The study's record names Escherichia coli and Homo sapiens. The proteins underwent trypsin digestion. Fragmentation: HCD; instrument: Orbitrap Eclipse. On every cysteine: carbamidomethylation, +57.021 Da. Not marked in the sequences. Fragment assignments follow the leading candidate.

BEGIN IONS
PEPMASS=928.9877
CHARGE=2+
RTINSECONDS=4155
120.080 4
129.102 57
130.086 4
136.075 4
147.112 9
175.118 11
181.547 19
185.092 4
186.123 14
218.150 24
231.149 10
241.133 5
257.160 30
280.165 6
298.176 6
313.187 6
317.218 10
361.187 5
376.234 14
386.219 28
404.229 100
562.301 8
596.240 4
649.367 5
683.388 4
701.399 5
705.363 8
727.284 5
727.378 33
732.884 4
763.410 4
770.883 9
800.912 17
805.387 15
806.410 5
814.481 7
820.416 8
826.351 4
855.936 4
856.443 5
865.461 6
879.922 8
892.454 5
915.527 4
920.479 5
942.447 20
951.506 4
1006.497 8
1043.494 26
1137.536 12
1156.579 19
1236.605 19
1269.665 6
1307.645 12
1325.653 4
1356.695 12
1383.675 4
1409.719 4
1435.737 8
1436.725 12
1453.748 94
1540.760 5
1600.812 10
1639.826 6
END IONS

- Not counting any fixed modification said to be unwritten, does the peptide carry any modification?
  None to report.

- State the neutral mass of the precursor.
  The calculation (m/z − 1.00728) × 2 returns 1855.961 Da.

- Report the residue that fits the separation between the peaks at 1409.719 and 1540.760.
  Taking the difference yields 131.041, in agreement with methionine (M), residue mass 131.040.

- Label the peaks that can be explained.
  120.080 is immonium F, 129.102 is y1-H2O, 130.086 is y1-NH3, 147.112 is y1, 185.092 is internal-PS, 186.123 is internal-GK, 218.150 is y2, 257.160 is b3, 280.165 is internal-PSL-H2O, 298.176 is internal-PSL, 317.218 is y3, 376.234 is a4, 386.219 is b4-H2O, 404.229 is b4, 562.301 is y5, 649.367 is internal-PSLLTH, 683.388 is b7-H2O, 701.399 is b7, 705.363 is b13^2, 727.378 is y13^2, 770.883 is b14^2, 800.912 is y14^2, 805.387 is y7, 814.481 is b8, 820.416 is b15^2, 855.936 is b16^2, 856.443 is y15-NH3^2, 915.527 is b9, 920.479 is precursor-NH3^2, 942.447 is y8, 1043.494 is y9, 1156.579 is y10, 1269.665 is y11, 1356.695 is y12, 1409.719 is b13, 1435.737 is y13-H2O, 1436.725 is y13-NH3, 1453.748 is y13, 1540.760 is b14, 1600.812 is y14, 1639.826 is b15

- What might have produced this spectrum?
  AGKFPSLLTHNENMVAK [secure]

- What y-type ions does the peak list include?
  y1, y2, y3, y5, y7, y8, y9, y10, y11, y12, y13 and y14.

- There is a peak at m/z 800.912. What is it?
  The ion y14^2 gives the peak at m/z 800.912; it corresponds to the last 14 residues (FPSLLTHNENMVAK), charge 2+.